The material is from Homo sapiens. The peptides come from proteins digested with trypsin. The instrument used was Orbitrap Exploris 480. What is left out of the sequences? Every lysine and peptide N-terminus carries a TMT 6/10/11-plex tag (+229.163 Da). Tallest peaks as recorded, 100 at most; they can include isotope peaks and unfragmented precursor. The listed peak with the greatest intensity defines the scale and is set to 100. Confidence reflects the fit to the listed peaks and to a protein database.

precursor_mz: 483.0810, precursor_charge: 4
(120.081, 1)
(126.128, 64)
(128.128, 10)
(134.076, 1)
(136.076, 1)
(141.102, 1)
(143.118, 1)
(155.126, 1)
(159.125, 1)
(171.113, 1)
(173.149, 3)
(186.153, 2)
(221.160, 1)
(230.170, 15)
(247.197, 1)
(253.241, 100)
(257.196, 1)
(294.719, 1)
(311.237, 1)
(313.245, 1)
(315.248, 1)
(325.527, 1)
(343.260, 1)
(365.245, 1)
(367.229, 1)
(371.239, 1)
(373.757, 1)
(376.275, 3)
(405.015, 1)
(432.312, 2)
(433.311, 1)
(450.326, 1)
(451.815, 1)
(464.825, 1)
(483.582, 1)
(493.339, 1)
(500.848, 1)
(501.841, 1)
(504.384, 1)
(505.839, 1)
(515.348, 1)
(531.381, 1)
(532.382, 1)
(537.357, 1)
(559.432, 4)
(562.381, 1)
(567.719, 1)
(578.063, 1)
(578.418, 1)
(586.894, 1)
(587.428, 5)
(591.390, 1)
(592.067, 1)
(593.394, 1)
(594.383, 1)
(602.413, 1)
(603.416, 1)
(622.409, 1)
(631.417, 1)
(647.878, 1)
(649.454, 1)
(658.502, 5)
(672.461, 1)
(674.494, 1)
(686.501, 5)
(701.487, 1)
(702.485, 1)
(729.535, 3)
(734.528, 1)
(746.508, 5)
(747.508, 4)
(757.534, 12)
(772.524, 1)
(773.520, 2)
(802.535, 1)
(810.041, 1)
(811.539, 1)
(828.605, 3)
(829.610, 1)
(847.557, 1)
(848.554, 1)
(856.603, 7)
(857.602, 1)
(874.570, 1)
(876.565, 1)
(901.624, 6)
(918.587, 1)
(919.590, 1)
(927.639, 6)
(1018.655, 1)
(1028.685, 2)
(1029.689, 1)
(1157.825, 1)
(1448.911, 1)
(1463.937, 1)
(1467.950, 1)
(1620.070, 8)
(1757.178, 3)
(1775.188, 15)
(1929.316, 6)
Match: KVAVATPAKK, probability 0.99
Mods: only the fixed ones | Chemical formula: C78[13C]16H165N17[15N]4O20 | Monoisotopic mass: 1928.2958 Da | Protein match: Nucleolin (NCL, P19338) | Location: 71-80 | Taxon: Homo sapiens | Observed mass: 1928.295 Da | Order not fixed by the main ion series: P7-K9
Fragment matches: 126.13 (tag reporter), 128.13 (tag reporter), 230.17 (intact tag), 376.28 (y1), 501.84 (y5^2), 505.84 (b6-H2O^2), 537.36 (y6^2), 559.43 (a1), 586.89 (y7^2), 587.43 (b1), 622.41 (y8^2), 658.50 (a2), 686.50 (b2), 729.54 (a3), 757.53 (b3), 828.61 (a4), 829.61 (a4+i), 856.60 (b4), 857.60 (b4+i), 901.62 (y4), 927.64 (b5), 1028.69 (b6), 1029.69 (b6+i)